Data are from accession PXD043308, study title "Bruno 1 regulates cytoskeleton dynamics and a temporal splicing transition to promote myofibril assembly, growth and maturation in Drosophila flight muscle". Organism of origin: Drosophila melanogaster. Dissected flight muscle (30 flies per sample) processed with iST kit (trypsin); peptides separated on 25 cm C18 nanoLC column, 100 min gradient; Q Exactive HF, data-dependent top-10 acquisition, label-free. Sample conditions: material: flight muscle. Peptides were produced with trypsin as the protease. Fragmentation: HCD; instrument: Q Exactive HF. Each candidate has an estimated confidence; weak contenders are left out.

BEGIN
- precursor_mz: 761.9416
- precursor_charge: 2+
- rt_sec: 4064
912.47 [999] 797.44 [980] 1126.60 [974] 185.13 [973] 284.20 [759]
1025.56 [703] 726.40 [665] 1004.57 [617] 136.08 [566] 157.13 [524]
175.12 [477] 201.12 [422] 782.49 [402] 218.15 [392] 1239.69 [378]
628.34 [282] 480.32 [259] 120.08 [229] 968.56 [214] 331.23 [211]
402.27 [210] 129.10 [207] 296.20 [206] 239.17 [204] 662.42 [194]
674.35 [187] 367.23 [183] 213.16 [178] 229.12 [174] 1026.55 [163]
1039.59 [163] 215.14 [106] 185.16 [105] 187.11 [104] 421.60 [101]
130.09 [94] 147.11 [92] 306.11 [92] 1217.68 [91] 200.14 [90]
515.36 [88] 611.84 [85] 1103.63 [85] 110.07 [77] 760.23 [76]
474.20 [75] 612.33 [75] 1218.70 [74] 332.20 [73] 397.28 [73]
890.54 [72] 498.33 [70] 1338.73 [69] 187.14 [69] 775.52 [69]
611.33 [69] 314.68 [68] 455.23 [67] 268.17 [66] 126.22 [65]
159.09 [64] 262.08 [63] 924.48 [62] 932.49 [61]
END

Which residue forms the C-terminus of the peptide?
It is arginine (R).

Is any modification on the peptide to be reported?
The answer is no.

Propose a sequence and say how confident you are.
ALVLTIDAPIFGHR
Match confidence: confident

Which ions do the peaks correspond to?
110.07 immonium H, 120.08 immonium F, 157.13 a2+, 175.12 y1+, 185.13 b2+, 185.16 internal-LV-CO, 187.14 internal-LT-CO, 201.12 internal-ID-CO, 213.16 internal-LV, 215.14 internal-LT, 229.12 internal-ID, 284.20 b3+, 397.28 b4+, 480.32 b5-H2O+, 498.33 b5+, 611.33 y11-H2O++, 611.84 y11-NH3++, 612.33 y5-NH3+, 726.40 y6+, 797.44 y7+, 912.47 y8+, 1025.56 y9+, 1126.60 y10+, 1239.69 y11+

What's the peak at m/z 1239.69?
The peak at m/z 1239.69 comes from y11+, that is, the last 11 residues (LTIDAPIFGHR), charge 1+.